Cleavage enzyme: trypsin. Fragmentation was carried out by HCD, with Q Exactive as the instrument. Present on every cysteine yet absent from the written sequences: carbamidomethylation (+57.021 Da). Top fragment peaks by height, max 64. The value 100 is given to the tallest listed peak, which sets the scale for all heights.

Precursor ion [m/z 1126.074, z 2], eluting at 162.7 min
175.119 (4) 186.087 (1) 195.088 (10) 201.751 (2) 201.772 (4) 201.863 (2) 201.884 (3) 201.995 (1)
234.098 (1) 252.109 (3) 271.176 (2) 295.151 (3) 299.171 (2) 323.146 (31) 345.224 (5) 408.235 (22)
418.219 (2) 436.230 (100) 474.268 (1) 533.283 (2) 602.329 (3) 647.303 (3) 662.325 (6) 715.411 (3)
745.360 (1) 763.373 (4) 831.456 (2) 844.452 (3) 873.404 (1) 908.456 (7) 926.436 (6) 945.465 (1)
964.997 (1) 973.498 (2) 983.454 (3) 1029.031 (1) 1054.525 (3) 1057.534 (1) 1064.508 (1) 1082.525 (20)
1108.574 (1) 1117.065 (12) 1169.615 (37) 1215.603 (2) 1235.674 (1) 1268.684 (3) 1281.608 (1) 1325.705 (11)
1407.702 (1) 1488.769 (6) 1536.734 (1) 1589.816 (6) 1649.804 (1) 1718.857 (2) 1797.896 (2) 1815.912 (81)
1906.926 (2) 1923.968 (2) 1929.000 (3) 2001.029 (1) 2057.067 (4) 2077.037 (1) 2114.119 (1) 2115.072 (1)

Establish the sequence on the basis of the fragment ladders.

Precursor at m/z 1126.074 and 2+, hence neutral mass 2250.133 Da.

The y-ion series, read from the C-terminus, with a start of 19.018 (water plus a proton):
y1 175.119: +156.101 = R
y3 345.224: +170.105 = a mass that would fit A + V, or G + L/I
y4 474.268: +129.044 = E
y5 602.329: +128.061 = Q
y6 715.411: +113.082 = L/I
y7 844.452: +129.041 = E
y8 973.498: +129.046 = E
y10 1169.615: +196.117 = a mass that would fit P + V
y11 1268.684: +99.069 = V
y12 1325.705: +57.021 = G
y13 1488.769: +163.064 = Y
y14 1589.816: +101.047 = T
y15 1718.857: +129.041 = E
y16 1815.912: +97.055 = P
y17 1929.000: +113.088 = L/I
y 2057.067: +128.067 = a mass that would fit Q, or A + G
Between the last y ion and the whole peptide (MH+): 194.07 = a mass that would fit G + H

In the b series, reading runs from the N-terminus and begins at a proton (1.007):
b2 195.088: +194.081 = a mass that would fit G + H
b3 252.109: +57.021 = G
b4 323.146: +71.037 = A
b5 436.230: +113.084 = L/I
b6 533.283: +97.053 = P
b7 662.325: +129.042 = E
b8 763.373: +101.048 = T
b9 926.436: +163.063 = Y
b10 983.454: +57.018 = G
b11 1082.525: +99.071 = V
b 1407.702: +325.177 = unidentified residues
b 1536.734: +129.032 = E
b 1649.804: +113.070 = L/I

The steps fix [194.081 Da]GALPETYGV[196.117 Da]EELQE[170.105 Da]R, where a mass stands for residues that they leave open. I and L are not distinguished.

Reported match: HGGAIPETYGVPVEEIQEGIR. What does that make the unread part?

Gap 194.081 -> HG (194.080)
Gap 196.117 -> PV (196.121)
Gap 170.105 -> GI (170.106)
Its calculated mass is 2250.128 Da, and the precursor gives 2250.133.

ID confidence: 0.99
Fragment ions: y1 175.119; internal GGA 186.087; b2 195.088; b3-H2O 234.098; b3 252.109; y2-NH3 271.176; a4 295.151; internal GGAI 299.171; b4 323.146; y3 345.224; a5 408.235; b5-H2O 418.219; b5 436.230; y4 474.268; b6 533.283; y5 602.329; internal PETYGV 647.303; b7 662.325; y6 715.411; b8-H2O 745.360; b8 763.373; y7 844.452; y16 2+ 908.456; b9 926.436; y17 2+ 964.997; y8 973.498; b10 983.454; y19 2+ 1029.031; a11 1054.525; y20 2+ 1057.534; b11-H2O 1064.508; b11 1082.525; precursor-H2O 2+ 1117.065; y10 1169.615; y11 1268.684; y12 1325.705; b14 1407.702; y13 1488.769; b15 1536.734; y14 1589.816; b16 1649.804; y15 1718.857; y16-H2O 1797.896; y16 1815.912; b18 1906.926; y17 1929.000; y19 2057.067; b20 2077.037